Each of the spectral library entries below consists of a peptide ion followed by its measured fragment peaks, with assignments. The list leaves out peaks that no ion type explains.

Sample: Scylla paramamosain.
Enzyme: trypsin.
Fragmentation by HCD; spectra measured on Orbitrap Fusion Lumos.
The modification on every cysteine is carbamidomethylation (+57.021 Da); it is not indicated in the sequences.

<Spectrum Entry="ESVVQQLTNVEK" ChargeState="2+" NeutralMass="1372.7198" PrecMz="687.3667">
<mass>942.485 814.432 703.397 590.314 489.265 471.254 375.223 356.193 316.150 315.166 298.140 276.155 258.144 217.082 199.071 189.087 147.113 129.102 102.055 101.071</mass>
<I>235 169 280 302 182 187 175 163 210 449 1000 229 255 411 586 294 240 997 226 240</I>
<label>"y8-17" "y7-17" "y6" "y5" "y4" "y4-18" "y3" "int(VQQ)" "b3" "int(TNV)" "b3-18" "y2" "y2-18" "b2" "b2-18" "a2" "y1" "y1-18" "a1" "Imm-Q"</label>
</Spectrum>
Certainty: 99%

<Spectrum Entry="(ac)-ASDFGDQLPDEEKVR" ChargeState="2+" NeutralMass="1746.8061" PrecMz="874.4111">
<mass>985.530 872.446 660.367 531.324 471.172 402.282 342.129 320.124 316.113 301.115 298.103 274.188 183.076 175.119 158.092 120.081 114.055 101.071</mass>
<I>105 463 258 113 85 92 81 107 171 86 218 71 132 1000 179 512 197 111</I>
<label>"y8" "y7" "y5" "y4" "int(PDEE)" "y3" "int(PDE)" "int(DFG)" "b3" "int(GDQ)" "b3-18" "y2" "b2-18" "y1" "y1-17" "Imm-F" "b1" "Imm-Q"</label>
</Spectrum>
Certainty: 99%

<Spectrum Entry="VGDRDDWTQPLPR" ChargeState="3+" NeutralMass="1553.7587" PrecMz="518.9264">
<mass>927.394 844.358 658.279 610.366 593.340 482.308 385.256 272.172 255.145 175.119 159.092 158.092 129.102 112.087 101.071</mass>
<I>185 144 416 87 113 1000 64 249 291 598 119 101 197 67 211</I>
<label>"b8-18" "b7" "b6" "y5" "y5-17" "y4" "y3" "y2" "y2-17" "y1" "Imm-W" "y1-17" "a2" "Imm-R-17" "Imm-Q"</label>
</Spectrum>
Certainty: 99%

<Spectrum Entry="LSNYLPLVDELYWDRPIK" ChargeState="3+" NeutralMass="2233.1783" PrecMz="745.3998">
<mass>1643.880 1546.828 1433.744 1334.676 1317.652 1219.648 1201.638 1090.605 977.521 822.443 814.457 797.431 667.366 628.378 621.278 554.282 513.351 496.324 478.230 458.214 457.229 450.235 425.240 391.198 365.146 358.161 357.250 344.145 315.166 310.213 302.114 297.156 278.114 277.155 250.119 249.160 245.077 215.103 211.144 202.082 201.123 183.149 173.128 159.092 147.113 136.076</mass>
<I>343 143 405 552 77 364 79 335 559 98 428 62 81 172 75 151 540 108 93 64 65 148 284 138 304 119 139 98 183 174 59 143 171 73 539 130 122 73 943 606 152 1000 234 86 73 503</I>
<label>"y13" "y12" "y11" "y10" "y10-17" "y9" "y9-18" "y8" "y7" "y13^2" "y6" "y6-17" "int(PLVDEL)" "y5" "int(YWDR)" "int(PLVDE)" "y4" "y4-17" "b4" "int(WDR)" "int(LVDE)" "a4" "int(PLVD)" "int(NYL)" "int(SNY)" "int(DEL)" "y3" "int(VDE)" "b3" "int(PLV)" "int(WD)" "b3-18" "int(NY)" "int(YL)" "int(NY-28)" "int(YL-28)" "int(DE)" "int(VD)" "int(LP)" "int(SN)" "b2" "int(LP-28)" "a2" "Imm-W" "y1" "Imm-Y"</label>
</Spectrum>
Certainty: 99%

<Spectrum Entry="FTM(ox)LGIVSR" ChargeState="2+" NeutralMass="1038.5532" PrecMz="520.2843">
<mass>828.493 791.444 727.445 644.408 531.324 474.302 378.149 361.219 344.192 262.151 249.123 245.124 231.113 221.128 175.119 158.092 120.081</mass>
<I>123 142 507 767 755 101 82 169 98 80 78 75 81 248 486 81 1000</I>
<label>"y8-64" "y7" "y7-64" "y6" "y5" "y4" "b3-18" "y3" "y3-17" "y2" "b2" "y2-17" "b2-18" "a2" "y1" "y1-17" "Imm-F"</label>
</Spectrum>
Certainty: 99%

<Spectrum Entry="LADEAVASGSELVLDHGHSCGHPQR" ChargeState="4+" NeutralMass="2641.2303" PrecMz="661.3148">
<mass>1499.694 1400.623 1287.540 1172.512 1035.453 1022.473 986.955 978.433 943.439 841.373 806.891 754.341 750.349 700.815 691.809 644.271 594.311 586.759 577.754 537.290 518.230 500.235 489.719 429.200 415.182 400.231 387.187 387.151 383.206 361.135 330.166 316.114 300.155 298.103 274.104 256.093 245.077 217.082 201.087 195.088 187.071 185.128 175.119 171.113 159.076 157.134 145.061 143.118 110.071 102.055</mass>
<I>107 297 332 558 773 249 222 432 197 516 292 208 391 490 101 212 184 730 108 125 133 126 106 110 111 705 114 296 126 107 118 1000 413 140 110 205 840 385 257 127 238 369 280 319 157 521 102 397 212 99</I>
<label>"y13" "y12" "y11" "y10" "y9" "y19^2" "y18^2" "y8" "y17^2" "y7" "y14^2" "y6" "y13^2" "y12^2" "y12-18^2" "y11^2" "y5" "y10^2" "y10-18^2" "y4" "y9^2" "b5" "y8^2" "b4" "int(DEAV)" "y3" "int(GSEL)" "int(ADEA)" "y3-17" "int(SGSE)" "int(SEL)" "int(ADE)" "b3" "int(ADE-18)" "int(GSE)" "int(GSE-18)" "int(DE)" "int(SE)" "int(EA)" "int(HG)" "int(AD)" "b2" "y1" "int(AV)" "int(AS)" "a2" "int(SG)" "int(AV-28)" "Imm-H" "Imm-E"</label>
</Spectrum>
Certainty: 99%